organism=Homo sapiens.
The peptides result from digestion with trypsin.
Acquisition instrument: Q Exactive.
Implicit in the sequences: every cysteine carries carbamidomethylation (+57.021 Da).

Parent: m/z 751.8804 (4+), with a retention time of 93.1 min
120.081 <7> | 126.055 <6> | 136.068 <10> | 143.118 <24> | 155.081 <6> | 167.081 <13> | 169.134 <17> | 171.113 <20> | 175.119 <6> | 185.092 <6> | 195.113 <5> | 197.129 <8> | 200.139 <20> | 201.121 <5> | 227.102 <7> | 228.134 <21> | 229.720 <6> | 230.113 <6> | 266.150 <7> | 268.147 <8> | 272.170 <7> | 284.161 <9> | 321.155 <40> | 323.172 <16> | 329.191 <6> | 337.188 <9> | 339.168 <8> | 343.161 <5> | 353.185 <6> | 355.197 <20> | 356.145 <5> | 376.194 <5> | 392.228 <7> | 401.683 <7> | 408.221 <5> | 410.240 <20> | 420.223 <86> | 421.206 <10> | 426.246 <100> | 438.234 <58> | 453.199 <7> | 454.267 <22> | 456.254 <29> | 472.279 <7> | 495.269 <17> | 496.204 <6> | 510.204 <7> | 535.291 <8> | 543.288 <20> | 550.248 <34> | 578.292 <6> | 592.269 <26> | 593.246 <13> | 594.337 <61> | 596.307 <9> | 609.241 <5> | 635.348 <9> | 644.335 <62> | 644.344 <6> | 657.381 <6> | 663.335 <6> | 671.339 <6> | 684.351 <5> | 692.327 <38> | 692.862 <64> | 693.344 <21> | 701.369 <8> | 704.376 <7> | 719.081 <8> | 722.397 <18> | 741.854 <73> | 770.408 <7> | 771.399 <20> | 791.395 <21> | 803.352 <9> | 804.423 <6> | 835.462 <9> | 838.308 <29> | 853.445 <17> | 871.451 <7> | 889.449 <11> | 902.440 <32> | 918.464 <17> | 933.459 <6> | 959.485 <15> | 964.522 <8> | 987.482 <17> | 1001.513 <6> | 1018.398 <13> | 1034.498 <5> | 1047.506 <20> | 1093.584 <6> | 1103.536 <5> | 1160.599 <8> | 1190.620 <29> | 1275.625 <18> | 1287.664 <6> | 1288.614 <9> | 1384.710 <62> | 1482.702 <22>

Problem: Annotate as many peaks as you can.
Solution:
ion	m/z
y4	426.246
y13++	741.854
y13-H3PO4++	692.862
y12-H3PO4++	644.335
y13-H3PO4	1384.710
y6-H3PO4	594.337
internal-PGPSV	438.234
internal-PPPEE	550.248
y11-H3PO4	1190.620
a2	143.118
y13	1482.702
b5-H2O	454.267
y14++	791.395
internal-QV	228.134
b4-H2O	355.197
b8-NH3	771.399
b2	171.113
internal-QV-CO	200.139
y7-H3PO4	722.397
internal-PV-CO	169.134
y5-H3PO4	495.269
internal-PS-H2O	167.081
y5	593.246
b9	889.449
internal-PPPE	421.206
y7-NH3	803.352
y11	1288.614
internal-PSV	284.161
internal-PV	197.129
internal-PVPGPS	535.291
y9-H3PO4	964.522
internal-PGPS	339.168
y7-H2O++	401.683
y2	272.170
b9-H2O	871.451
internal-PSV-H2O	266.150
internal-PPEE	453.199
b8-H2O	770.408
b5	472.279
internal-PE	227.102
y1	175.119
y12-H3PO4	1287.664
internal-PG	155.081
y3	329.191
y10-H3PO4	1093.584
internal-PS	185.092
internal-TQ	230.113
y8	933.459
internal-PPPEEL	663.335
b7-NH3	684.351
internal-PP	195.113
internal-PEE	356.145

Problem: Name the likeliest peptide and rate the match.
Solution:
1) AVTTVTQSTPVPGPSVPPPEELQVS(ph)PGPR: almost certain

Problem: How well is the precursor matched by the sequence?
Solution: The calculated m/z equals 751.8811; accordingly, the error equals -1.0 ppm.